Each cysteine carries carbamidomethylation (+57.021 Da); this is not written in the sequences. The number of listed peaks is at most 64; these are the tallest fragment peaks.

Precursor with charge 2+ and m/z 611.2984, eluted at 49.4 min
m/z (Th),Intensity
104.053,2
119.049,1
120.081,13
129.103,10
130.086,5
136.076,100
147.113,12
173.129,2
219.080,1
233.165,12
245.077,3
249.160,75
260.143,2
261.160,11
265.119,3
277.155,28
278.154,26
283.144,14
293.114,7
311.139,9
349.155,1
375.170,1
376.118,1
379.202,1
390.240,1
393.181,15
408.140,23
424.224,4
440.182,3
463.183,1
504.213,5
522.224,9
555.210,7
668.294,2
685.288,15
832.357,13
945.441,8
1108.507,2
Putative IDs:
1) LYLFYEDMK, probability 99%
Modified residues: none | Calculated monoisotopic mass: 1220.5787 Da | Mass error: +2.9 ppm | Explained intensity: 98% | Bond coverage: 8 of 8 | Precursor neutral mass: 1220.582 Da | Stretches of unproven order: none
Fragment assignments: 136.08 (Y immonium); 249.16 (a2); 277.16 (b2); 278.15 (y2); 408.14 (int. YED); 393.18 (y3); 685.29 (y5); 283.14 (int. FY-CO); 832.36 (y6); 120.08 (F immonium); 233.17 (int. LF-CO); 147.11 (y1); 261.16 (int. LF); 129.10 (y1-H2O); 522.22 (y4); 311.14 (int. FY); 945.44 (y7); 555.21 (int. FYED); 293.11 (int. YE); 504.21 (y4-H2O); 130.09 (y1-NH3); 424.22 (int. YLF); 265.12 (int. YE-CO); 245.08 (int. ED); 440.18 (int. FYE); 260.14 (y2-H2O); 104.05 (M immonium); 1108.51 (y8); 390.24 (b3); 375.17 (y3-H2O); 376.12 (int. EDM)

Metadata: Sampled organism(s): Homo sapiens. Recorded for this sample: clinical group: histologically normal; time: adult; material: monocytes; extract: basic reversed-phase peptide fractionation; method: basic reversed-phase fractionation, LTQ Orbitrap Velos; fraction: 14. How were the ions fragmented? By HCD.